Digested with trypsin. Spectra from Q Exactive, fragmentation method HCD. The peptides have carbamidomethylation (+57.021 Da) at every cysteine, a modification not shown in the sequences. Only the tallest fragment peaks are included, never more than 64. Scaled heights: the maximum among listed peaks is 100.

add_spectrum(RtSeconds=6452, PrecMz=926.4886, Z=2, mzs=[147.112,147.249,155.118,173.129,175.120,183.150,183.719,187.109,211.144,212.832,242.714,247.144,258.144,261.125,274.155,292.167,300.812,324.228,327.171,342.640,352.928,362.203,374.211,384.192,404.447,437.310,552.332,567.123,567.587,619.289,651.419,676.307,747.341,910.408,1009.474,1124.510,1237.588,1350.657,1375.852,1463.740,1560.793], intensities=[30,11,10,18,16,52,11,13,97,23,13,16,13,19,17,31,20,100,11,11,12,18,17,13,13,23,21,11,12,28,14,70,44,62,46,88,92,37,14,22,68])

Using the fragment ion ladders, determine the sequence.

The neutral mass of the precursor (m/z 926.4886, 2+) is 1850.963 Da.

y ions read from the C-terminal end; the starting point is water plus a proton (19.018):
y1 147.112: +128.094 = K
y3 362.203: +215.091 = a gap that fits N + T, or Q + S (order open)
y5 619.289: +257.086 = a gap that fits C(+57.02) + P, or E + Q (order open)
y6 676.307: +57.018 = G
y7 747.341: +71.034 = A
y8 910.408: +163.067 = Y
y9 1009.474: +99.066 = V
y10 1124.510: +115.036 = D
y11 1237.588: +113.078 = L/I
y12 1350.657: +113.069 = L/I
y13 1463.740: +113.083 = L/I
y14 1560.793: +97.053 = P
End of the y ladder to MH+: 291.18 = a gap that fits K + Y (order open)

Result: <291.18>PLLLDVYAG<257.086><215.091>K, incomplete where a mass is shown. Leu and Ile weigh the same, so both are written L.

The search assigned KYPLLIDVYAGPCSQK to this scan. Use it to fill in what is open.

KY accounts for the 291.18 gap (calc. 291.158).
PC(cam) accounts for the 257.086 gap (calc. 257.083).
SQ accounts for the 215.091 gap (calc. 215.091).
Total: 1850.960 Da calculated, 1850.963 Da from the precursor.

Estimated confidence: firm
Annotated peaks: internal PLL at 324.228; internal PL at 211.144; y11 at 1237.588; y10 at 1124.510; y6 at 676.307; y14 at 1560.793; y8 at 910.408; internal PL-CO at 183.150; y9 at 1009.474; y7 at 747.341; y12 at 1350.657; b2 at 292.167; y1 at 147.112; y5 at 619.289; internal PLLI at 437.310; y13 at 1463.740; internal YP at 261.125; y3 at 362.203; b2-H2O at 274.155; y2-NH3 at 258.144